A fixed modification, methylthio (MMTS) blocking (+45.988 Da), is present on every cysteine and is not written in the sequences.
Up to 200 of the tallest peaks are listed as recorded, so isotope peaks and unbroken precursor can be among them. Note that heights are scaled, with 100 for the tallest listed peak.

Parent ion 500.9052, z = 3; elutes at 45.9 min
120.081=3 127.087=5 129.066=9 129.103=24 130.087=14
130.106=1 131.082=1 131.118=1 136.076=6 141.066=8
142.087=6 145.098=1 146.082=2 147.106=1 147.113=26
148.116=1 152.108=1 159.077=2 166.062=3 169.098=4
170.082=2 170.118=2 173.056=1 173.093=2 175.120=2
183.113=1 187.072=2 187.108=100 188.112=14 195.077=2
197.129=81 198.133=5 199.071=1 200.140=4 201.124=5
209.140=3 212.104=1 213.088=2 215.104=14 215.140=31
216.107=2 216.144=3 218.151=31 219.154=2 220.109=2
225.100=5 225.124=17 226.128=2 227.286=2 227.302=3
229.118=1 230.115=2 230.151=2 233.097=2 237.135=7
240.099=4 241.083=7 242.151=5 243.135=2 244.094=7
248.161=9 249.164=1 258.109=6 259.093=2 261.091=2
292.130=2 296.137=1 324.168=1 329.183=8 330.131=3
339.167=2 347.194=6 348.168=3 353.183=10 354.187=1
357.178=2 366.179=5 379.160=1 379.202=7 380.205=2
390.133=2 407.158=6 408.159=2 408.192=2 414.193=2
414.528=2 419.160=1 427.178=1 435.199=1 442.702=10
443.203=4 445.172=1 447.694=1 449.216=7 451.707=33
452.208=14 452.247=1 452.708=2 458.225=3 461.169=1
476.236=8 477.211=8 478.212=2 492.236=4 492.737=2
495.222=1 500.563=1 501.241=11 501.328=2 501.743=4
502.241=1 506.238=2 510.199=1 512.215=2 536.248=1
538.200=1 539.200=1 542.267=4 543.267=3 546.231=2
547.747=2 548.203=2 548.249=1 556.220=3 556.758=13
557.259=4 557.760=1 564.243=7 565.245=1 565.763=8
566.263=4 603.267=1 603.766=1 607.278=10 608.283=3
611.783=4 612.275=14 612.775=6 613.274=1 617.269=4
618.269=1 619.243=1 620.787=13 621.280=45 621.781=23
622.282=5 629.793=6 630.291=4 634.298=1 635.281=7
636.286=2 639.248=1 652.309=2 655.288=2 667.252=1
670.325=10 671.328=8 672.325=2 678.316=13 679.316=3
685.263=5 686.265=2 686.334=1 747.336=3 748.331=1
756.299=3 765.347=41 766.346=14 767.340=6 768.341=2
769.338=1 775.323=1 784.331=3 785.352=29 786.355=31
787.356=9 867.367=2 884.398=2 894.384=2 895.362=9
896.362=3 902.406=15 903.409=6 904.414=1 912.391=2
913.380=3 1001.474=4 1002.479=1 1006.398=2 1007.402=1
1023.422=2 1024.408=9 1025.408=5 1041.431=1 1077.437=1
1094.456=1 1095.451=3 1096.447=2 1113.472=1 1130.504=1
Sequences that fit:
  ELQEVHSAMEEAK (99%)
Chemical formula: C62H101N17O24S
Mass error: +0.8 ppm
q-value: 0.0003
Neutral mass: 1499.694 Da
Order not fixed by the main ion series: none
Assigned peaks: 129.103 = y1-H2O; 130.087 = y1-NH3; 130.106 = y1-H2O isotope; 131.082 = int. SA-CO; 141.066 = int. SA-H2O; 147.113 = y1; 148.116 = y1 isotope; 159.077 = int. SA; 200.140 = y2-H2O; 201.124 = y2-NH3; 209.140 = int. VH-CO; 215.140 = a2; 216.144 = a2 isotope; 218.151 = y2; 219.154 = y2 isotope; 225.100 = int. HS; 225.124 = b2-H2O; 226.128 = b2-H2O isotope; 229.118 = int. EV; 230.115 = int. QE-CO; 233.097 = int. ME-CO; 237.135 = int. VH; 240.099 = int. QE-H2O; 241.083 = int. EE-H2O; 242.151 = int. LQ; 243.135 = b2; 258.109 = int. QE; 259.093 = int. EE; 261.091 = int. ME; 296.137 = int. HSA; 324.168 = int. VHS; 329.183 = y3-H2O; 330.131 = int. EEA; 339.167 = int. QEV-H2O; 347.194 = y3; 348.168 = int. EVH-H2O; 353.183 = b3-H2O; 354.187 = b3-H2O isotope; 357.178 = int. QEV; 366.179 = int. EVH; 390.133 = int. MEE; 419.160 = int. SAME; 427.178 = int. HSAM; 442.702 = y8-H2O++; 443.203 = y8-H2O++ isotope; 451.707 = y8++; 452.208 = y8++ isotope; 452.708 = y8++ 2nd isotope; 458.225 = y4-H2O; 461.169 = int. AMEE; 476.236 = y4; 492.236 = y9-H2O++; 492.737 = y9-H2O++ isotope; 556.758 = y10-H2O++; 557.259 = y10-H2O++ isotope; 557.760 = y10-H2O++ 2nd isotope; 565.763 = y10++; 566.263 = y10++ isotope; 607.278 = y5; 608.283 = y5 isotope; 620.787 = y11-H2O++; 621.280 = y11-NH3++; 621.781 = y11-NH3++ isotope; 622.282 = y11-NH3++ 2nd isotope; 629.793 = y11++; 630.291 = y11++ isotope; 678.316 = y6; 679.316 = y6 isotope; 686.334 = y12++; 747.336 = y7-H2O; 765.347 = y7; 766.346 = y7 isotope; 884.398 = y8-H2O; 902.406 = y8; 903.409 = y8 isotope; 904.414 = y8 2nd isotope; 1001.474 = y9; 1002.479 = y9 isotope

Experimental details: The material is from Arabidopsis thaliana. Recorded for this sample: strain: Col-0; material: seedlings, 7-day-old; extract: streptavidin pull-down of biotinylated proteins, on-bead trypsin digest. The digesting enzyme was trypsin. Which instrument and fragmentation? Orbitrap Exploris 480 and HCD.